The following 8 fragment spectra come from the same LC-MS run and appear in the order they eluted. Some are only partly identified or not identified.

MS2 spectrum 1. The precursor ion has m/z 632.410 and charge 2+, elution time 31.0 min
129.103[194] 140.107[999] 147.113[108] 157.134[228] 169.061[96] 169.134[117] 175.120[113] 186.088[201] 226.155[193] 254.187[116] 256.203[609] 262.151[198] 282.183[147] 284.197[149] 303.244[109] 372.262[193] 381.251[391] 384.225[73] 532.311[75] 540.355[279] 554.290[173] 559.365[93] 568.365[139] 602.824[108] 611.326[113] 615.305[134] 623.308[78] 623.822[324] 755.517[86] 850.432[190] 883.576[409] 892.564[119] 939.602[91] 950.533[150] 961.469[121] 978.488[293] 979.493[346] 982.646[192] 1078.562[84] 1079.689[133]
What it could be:
  K[+56.0262]PVGAAKK[+56.0262]PKK (55%)
  K[+56.0262]PVGAAK[+56.0262]KPKK (30%)
The doubt is over which residue is modified.
Protein match: Histone H1.2 (H1-2, P16403)
Location: 130-140
Peak assignments (top candidate): y1 +K = 147.113; y3 +PK = 372.262; y6 +AKK[+56.0262] = 755.517; y8 +GA = 883.576; y9 +V = 982.646; y10 +P = 1079.689; y10^2+ = 540.355; b2 +K[+56.0262]P = 282.183; b3 +V = 381.251; b8 = 892.564; b10^2+ +PK = 559.365; y1-18 = 129.103; a1 = 157.134; a2 = 254.187

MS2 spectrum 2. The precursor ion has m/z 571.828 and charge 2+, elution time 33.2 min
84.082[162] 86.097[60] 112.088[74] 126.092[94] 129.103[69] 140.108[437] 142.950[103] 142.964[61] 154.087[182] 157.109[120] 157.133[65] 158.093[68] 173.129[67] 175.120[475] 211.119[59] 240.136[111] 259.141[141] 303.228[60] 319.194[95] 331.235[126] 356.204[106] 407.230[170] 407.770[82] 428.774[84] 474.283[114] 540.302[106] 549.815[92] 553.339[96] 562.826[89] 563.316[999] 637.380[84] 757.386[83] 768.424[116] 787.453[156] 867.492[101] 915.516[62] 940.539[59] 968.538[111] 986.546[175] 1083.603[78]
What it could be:
  RAQPK[+56.0262]MVTR (90%)
Peak assignments: y1 +R = 175.120; y6 = 787.453; y7 +Q = 915.516; y8 +A = 986.546; b3 +RAQ = 356.204; b5 +PK[+56.0262] = 637.380; b5^2+ = 319.194; b6 +M = 768.424; b7 +V = 867.492; b8 +T = 968.538; y1-18 = 157.109; y1-17 = 158.093; y2-17 = 259.141; b2-17 = 211.119; a8 = 940.539; p-18^2+ = 562.826; p-17^2+ = 563.316; imm(R-17) = 112.088

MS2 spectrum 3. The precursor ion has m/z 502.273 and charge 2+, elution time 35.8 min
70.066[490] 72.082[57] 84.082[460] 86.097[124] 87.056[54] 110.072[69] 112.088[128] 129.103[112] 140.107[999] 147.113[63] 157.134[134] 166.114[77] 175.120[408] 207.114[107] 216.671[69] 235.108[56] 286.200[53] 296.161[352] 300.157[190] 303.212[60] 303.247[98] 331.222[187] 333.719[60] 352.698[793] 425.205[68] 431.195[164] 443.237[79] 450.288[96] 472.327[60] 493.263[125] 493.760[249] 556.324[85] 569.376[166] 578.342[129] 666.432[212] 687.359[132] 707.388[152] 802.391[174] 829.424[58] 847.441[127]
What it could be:
  K[+56.0262]DMLERR (90%)
Protein match: Large ribosomal subunit protein bL19m (MRPL19, P49406)
Location: 97-103
Peak assignments: y1 +R = 175.120; y2 +R = 331.222; y5^2+ +MLE = 352.698; b2 +K[+56.0262]D = 300.157; b3 +M = 431.195; b6 +LER = 829.424; y3-17 = 443.237; y4-17 = 556.324; y5-17 = 687.359; y6-17 = 802.391; a1 = 157.134; p-18^2+ = 493.263; p-17^2+ = 493.760; imm(L/I) = 86.097; imm(R-17) = 112.088

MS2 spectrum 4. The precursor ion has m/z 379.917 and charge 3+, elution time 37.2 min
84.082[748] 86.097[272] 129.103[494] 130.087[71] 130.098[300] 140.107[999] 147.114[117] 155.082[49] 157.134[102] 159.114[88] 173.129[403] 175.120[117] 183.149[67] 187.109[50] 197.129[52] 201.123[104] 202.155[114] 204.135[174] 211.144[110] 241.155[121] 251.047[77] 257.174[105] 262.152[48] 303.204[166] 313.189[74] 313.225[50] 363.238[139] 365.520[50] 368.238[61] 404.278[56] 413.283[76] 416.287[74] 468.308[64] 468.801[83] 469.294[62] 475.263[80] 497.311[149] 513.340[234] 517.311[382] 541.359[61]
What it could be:
  K[+56.0262]QK[+56.0262]KPLVGK (70%)
  K[+56.0262]QKK[+56.0262]PLVGK (15%)
The doubt is over which residue is modified.
Protein match: Large ribosomal subunit protein uL4 (RPL4, P36578)
Location: 391-399
Peak assignments (top candidate): y1 +K = 147.114; y2 +G = 204.135; y3 +V = 303.204; y4 +L = 416.287; y5 +P = 513.340; y5^2+ = 257.174; y7^2+ +K[+56.0262]K = 413.283; b2 +K[+56.0262]Q = 313.189; b3 +K[+56.0262] = 497.311; y1-18 = 129.103; y1-17 = 130.087; y2-17 = 187.109; y8-17^2+ = 468.801; a1 = 157.134; imm(K-17) = 84.082; imm(L/I) = 86.097

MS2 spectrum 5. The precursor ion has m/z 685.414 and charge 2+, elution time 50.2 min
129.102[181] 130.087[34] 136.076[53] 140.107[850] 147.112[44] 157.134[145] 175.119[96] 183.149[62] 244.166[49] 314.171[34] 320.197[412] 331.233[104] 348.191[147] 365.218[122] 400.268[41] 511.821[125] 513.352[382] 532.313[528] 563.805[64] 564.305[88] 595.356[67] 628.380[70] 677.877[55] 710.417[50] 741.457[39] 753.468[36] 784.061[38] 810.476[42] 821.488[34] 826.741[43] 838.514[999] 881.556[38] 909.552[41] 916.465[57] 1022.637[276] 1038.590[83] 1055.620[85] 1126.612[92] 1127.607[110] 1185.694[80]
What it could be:
  K[+56.0262]YK[+56.0262]PLDLRPK (90%)
Protein match: Large ribosomal subunit protein uL29 (RPL35, P42766)
Location: 77-86
Peak assignments: y1 +K = 147.112; y2 +P = 244.166; y3 +R = 400.268; y4 +L = 513.352; y5 +D = 628.380; y6 +L = 741.457; y7 +P = 838.514; y8 +K[+56.0262] = 1022.637; y8^2+ = 511.821; y9 +Y = 1185.694; b2 +K[+56.0262]Y = 348.191; b3 +K[+56.0262] = 532.313; y1-18 = 129.102; y1-17 = 130.087; y7-17 = 821.488; a1 = 157.134; a2 = 320.197; int(PLDLR) = 595.356; imm(Y) = 136.076

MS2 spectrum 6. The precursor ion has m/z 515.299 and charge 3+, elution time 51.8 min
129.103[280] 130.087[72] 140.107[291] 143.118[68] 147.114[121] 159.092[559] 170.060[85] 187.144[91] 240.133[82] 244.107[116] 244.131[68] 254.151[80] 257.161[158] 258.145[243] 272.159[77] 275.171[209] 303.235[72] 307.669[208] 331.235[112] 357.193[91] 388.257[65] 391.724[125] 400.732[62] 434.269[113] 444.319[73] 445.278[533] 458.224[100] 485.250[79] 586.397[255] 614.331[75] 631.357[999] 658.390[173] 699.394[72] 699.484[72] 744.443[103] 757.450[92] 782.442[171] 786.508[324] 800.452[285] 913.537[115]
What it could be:
  LKK[+56.0262]SADTLWGIQK (50%)
  LK[+56.0262]KSADTLWGIQK (40%)
The doubt is over which residue is modified.
Protein match: L-lactate dehydrogenase A chain (LDHA, P00338)
Location: 316-328
Peak assignments (top candidate): y1 +K = 147.114; y2 +Q = 275.171; y3 +I = 388.257; y4 +G = 445.278; y5 +W = 631.357; y6 +L = 744.443; b7 = 800.452; b7^2+ = 400.732; b8 +L = 913.537; y1-18 = 129.103; y1-17 = 130.087; y2-18 = 257.161; y2-17 = 258.145; y5-17 = 614.331; y5-17^2+ = 307.669; b7-18 = 782.442; b7-18^2+ = 391.724; int(WG) = 244.107; int(K[+56.0262]S-18) = 254.151; int(K[+56.0262]S) = 272.159; int(LWG) = 357.193; int(K[+56.0262]SAD) = 458.224; int(WGIQ) = 485.250; imm(W) = 159.092

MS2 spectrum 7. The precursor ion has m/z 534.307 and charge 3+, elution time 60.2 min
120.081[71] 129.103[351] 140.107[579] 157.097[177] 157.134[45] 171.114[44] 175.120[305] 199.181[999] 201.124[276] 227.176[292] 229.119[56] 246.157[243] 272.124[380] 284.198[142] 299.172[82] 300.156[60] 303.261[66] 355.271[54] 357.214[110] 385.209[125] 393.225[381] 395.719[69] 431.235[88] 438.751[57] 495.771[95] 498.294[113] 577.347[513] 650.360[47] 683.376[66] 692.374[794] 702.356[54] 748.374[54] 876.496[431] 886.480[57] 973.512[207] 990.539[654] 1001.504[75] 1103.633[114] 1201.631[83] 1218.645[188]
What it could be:
  IIGVDINK[+56.0262]DK[+56.0262]FAR (90%)
Protein match: Alcohol dehydrogenase class-3 (ADH5, P11766)
Location: 219-231
Peak assignments: y1 +R = 175.120; y2 +A = 246.157; y3 +F = 393.225; y4 +K[+56.0262] = 577.347; y5 +D = 692.374; y6 +K[+56.0262] = 876.496; y6^2+ = 438.751; y7 +N = 990.539; y7^2+ = 495.771; y8 +I = 1103.633; y9 +D = 1218.645; b2 +II = 227.176; b3 +G = 284.198; b5 +VD = 498.294; y7-17 = 973.512; y9-17 = 1201.631; y10-18^2+ = 650.360; a2 = 199.181; int(GV-28) = 129.103; int(GV) = 157.097; int(IG) = 171.114; int(DI-28) = 201.124; int(DI) = 229.119; int(GVD) = 272.124; int(NK[+56.0262]) = 299.172; int(K[+56.0262]D) = 300.156; int(IGVD) = 385.209; imm(F) = 120.081

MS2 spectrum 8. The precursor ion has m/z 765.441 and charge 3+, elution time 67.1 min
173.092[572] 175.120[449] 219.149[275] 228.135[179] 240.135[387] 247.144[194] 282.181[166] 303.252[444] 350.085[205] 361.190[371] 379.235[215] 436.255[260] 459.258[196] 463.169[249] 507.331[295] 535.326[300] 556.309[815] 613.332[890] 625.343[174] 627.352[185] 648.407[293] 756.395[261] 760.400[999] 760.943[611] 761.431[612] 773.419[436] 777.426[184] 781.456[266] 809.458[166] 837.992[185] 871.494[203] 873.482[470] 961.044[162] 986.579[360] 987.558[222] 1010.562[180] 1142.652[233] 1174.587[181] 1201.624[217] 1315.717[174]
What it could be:
  FVNLGIEPPK[+56.0262]GVLLFGPPGTGK picked at isotope +1 (40%)
Peak assignments: y5 = 459.258; y6 +P = 556.309; y7 +G = 613.332; y8 +F = 760.400; y9 +L = 873.482; y10 +L = 986.579; y12 +GV = 1142.652; y15^2+ +PPK[+56.0262] = 760.943; b2 +FV = 247.144; b3 +N = 361.190; b7 = 773.419; y4-17^2+ = 173.092; b6-17 = 627.352; b7-17 = 756.395; a2 = 219.149; int(NL) = 228.135; int(PK[+56.0262]) = 282.181; int(PPK[+56.0262]) = 379.235; int(PPK[+56.0262]G) = 436.255; int(PPK[+56.0262]GV) = 535.326; int(PPK[+56.0262]GVL) = 648.407

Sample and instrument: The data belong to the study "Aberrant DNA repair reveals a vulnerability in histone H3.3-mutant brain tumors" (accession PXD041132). The origin of the sample is Homo sapiens. Protease: trypsin. The peptide ions were fragmented by HCD; the mass spectrometer was Q Exactive HF.